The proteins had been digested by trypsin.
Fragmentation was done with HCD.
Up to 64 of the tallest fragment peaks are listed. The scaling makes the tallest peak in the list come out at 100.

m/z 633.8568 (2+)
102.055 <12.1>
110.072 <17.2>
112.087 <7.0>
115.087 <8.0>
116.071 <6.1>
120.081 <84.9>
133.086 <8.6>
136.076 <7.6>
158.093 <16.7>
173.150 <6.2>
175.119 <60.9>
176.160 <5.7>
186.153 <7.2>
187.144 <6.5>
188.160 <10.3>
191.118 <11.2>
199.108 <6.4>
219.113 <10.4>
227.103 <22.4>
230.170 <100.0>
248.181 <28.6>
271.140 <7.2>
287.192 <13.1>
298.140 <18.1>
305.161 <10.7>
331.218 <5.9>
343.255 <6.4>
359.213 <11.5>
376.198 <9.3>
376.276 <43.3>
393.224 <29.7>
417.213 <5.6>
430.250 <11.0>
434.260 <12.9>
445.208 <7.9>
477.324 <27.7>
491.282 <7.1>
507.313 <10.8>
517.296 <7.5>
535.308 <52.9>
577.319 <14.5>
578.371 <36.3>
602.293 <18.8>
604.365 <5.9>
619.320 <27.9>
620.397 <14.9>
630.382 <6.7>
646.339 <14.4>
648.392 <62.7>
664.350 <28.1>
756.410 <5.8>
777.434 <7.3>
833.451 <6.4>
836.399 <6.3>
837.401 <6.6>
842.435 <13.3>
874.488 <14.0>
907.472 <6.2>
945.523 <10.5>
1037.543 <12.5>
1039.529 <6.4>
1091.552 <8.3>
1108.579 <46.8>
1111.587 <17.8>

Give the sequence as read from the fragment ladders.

Precursor record: m/z 633.8568 | charge 2+ | neutral mass 1265.699 Da.

y series, reading in from the C-terminus, initial value water plus a proton (19.018):
y1 175.119: +156.101 = R
y3 393.224: +218.105 = maybe A + F; order not shown
y5 619.320: +226.096 = maybe E + P; order not shown
y7 833.451: +214.131 = maybe L/I + T; order not shown
Interval from the last y ion to the full peptide (MH+): 433.26 = maybe F + G, after taking off the terminal +229.16; order not shown

The b series is read from the N-terminus and starts from a proton (1.007):
b1 287.192: +286.185 = G with the terminal +229.16
b2 434.260: +147.068 = F
b3 535.308: +101.048 = T
b4 648.392: +113.084 = L/I
b6 874.488: +226.096 = maybe E + P; order not shown
b7 945.523: +71.035 = A
Last b -> MH+ - H2O (whole peptide): 303.17 = maybe F + R; order not shown

The complement of y 175.119 lies 147.07 from b 945.523: F

These steps get as far as [TMT6plex]-GFTL<gap 226.096>AFR, leaving the gaps open. L stands for leucine or isoleucine, which have the same mass.

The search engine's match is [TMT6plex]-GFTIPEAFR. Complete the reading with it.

226.096: PE, 226.095 by calculation
Its calculated mass is 1265.697 Da, and the precursor gives 1265.699.

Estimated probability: 99%
Assigned peaks: {"102.055": "immonium E", "112.087": "immonium R-NH3", "120.081": "immonium F", "158.093": "y1-NH3", "175.119": "y1", "230.170": "whole tag", "287.192": "b1", "298.140": "internal PEA", "305.161": "y2-NH3", "376.198": "y3-NH3", "393.224": "y3", "434.260": "b2", "445.208": "internal PEAF", "507.313": "a3", "517.296": "b3-H2O", "535.308": "b3", "602.293": "y5-NH3", "619.320": "y5", "620.397": "a4", "630.382": "b4-H2O", "648.392": "b4", "833.451": "y7", "874.488": "b6", "945.523": "b7"}